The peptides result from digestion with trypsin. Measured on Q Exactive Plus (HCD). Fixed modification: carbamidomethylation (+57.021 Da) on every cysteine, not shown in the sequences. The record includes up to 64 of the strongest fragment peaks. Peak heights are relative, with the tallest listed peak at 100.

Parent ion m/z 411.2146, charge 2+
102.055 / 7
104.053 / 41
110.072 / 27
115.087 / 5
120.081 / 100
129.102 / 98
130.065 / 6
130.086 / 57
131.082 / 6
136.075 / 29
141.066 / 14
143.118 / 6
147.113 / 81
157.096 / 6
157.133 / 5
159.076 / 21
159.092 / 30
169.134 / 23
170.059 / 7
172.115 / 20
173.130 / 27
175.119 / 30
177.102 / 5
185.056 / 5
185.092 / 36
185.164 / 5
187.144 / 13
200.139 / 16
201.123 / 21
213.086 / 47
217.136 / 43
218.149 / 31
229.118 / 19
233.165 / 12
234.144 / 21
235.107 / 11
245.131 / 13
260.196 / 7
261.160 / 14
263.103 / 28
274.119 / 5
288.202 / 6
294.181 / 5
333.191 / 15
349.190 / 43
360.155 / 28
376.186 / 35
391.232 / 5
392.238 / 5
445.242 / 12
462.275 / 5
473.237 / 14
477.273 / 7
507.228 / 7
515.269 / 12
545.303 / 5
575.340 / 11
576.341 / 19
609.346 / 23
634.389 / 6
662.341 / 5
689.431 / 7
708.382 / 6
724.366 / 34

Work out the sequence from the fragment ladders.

The precursor ion at m/z 411.2146 carries charge 2+, so its neutral mass is 820.415 Da.

y-ion ladder, read starting at the C-terminus, from H2O plus a proton (19.018):
y1 147.113: +128.095 = K
y2 218.149: +71.036 = A
y3 349.190: +131.041 = M
y4 462.275: +113.085 = L/I
y5 609.346: +147.071 = F
y6 724.366: +115.020 = D
The whole peptide (MH+) lies 97.06 above the last y ion, matching P

Starting from a proton (1.007), the b series reads from the N-terminus:
b2 213.086: +212.079 = a gap, perhaps D + P
b3 360.155: +147.069 = F
b4 473.237: +113.082 = L/I
From the end of the b ladder to the whole peptide (MH+, less water): 330.17 = an open gap

With a calculated mass of 820.415 Da, PDFIMAK is the matched peptide. Telling L from I takes more than these masses.

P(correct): 99%
Identified fragments: imm(M) = 104.05 | imm(F) = 120.08 | y1-H2O = 129.10 | y1-NH3 = 130.09 | y1 = 147.11 | a2 = 185.09 | y2-H2O = 200.14 | y2-NH3 = 201.12 | b2 = 213.09 | int. IM-CO = 217.14 | y2 = 218.15 | int. FI-CO = 233.17 | int. DF-CO = 235.11 | int. IM = 245.13 | int. FI = 261.16 | int. DF = 263.10 | y3 = 349.19 | b3 = 360.16 | int. DFI = 376.19 | y4-NH3 = 445.24 | y4 = 462.28 | b4 = 473.24 | int. DFIM = 507.23 | y5 = 609.35 | y6 = 724.37